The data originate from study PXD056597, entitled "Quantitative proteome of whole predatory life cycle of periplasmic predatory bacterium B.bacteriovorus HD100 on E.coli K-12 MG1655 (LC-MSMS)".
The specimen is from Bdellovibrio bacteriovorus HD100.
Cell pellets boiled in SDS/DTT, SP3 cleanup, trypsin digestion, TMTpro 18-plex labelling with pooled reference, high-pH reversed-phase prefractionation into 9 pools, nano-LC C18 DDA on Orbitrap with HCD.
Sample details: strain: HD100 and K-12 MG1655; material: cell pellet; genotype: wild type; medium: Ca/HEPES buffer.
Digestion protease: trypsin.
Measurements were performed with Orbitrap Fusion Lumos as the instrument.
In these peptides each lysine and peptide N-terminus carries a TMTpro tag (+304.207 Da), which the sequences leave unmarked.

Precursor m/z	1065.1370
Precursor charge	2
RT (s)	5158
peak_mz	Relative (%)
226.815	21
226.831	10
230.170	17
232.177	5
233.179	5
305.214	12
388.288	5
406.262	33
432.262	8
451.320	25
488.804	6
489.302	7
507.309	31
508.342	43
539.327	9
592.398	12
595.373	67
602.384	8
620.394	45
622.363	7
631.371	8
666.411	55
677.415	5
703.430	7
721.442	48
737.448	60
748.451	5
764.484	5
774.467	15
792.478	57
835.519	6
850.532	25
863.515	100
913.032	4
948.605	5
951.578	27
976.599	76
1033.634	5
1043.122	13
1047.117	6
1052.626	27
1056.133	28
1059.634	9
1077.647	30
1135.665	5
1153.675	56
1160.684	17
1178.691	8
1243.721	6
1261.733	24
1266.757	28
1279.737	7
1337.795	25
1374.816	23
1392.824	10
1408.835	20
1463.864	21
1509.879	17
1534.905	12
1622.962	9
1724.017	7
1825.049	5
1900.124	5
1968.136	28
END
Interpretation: TTLTAAITTTLAASGK - 0.99
Mods: only the fixed ones | Formula: C81[13C]14H167N19[15N]4O30 | Share of listed intensity explained: 86% | Bonds covered: 15 of 15 | Protein's organism: Bdellovibrio bacteriovorus | Neutral mass: 2128.259 Da
What each peak is: intact tag = 305.214; b1 = 406.262; y1 = 451.320; b2-H2O = 489.302; b2 = 507.309; y2 = 508.342; a3 = 592.398; y3 = 595.373; b3-H2O = 602.384; b3 = 620.394; y4 = 666.411; b4-H2O = 703.430; b4 = 721.442; y5 = 737.448; a5 = 764.484; b5-H2O = 774.467; b5 = 792.478; a6 = 835.519; y6 = 850.532; b6 = 863.515; a7 = 948.605; y7 = 951.578; b7 = 976.599; y8 = 1052.626; precursor-H2O++ = 1056.133; b8-H2O = 1059.634; b8 = 1077.647; y9-H2O = 1135.665; y9 = 1153.675; b9-H2O = 1160.684; b9 = 1178.691; b10-H2O = 1261.733; y10 = 1266.757; b10 = 1279.737; y11 = 1337.795; b11-H2O = 1374.816; b11 = 1392.824; y12 = 1408.835; b12 = 1463.864; y13 = 1509.879; b13 = 1534.905; y14 = 1622.962; y15 = 1724.017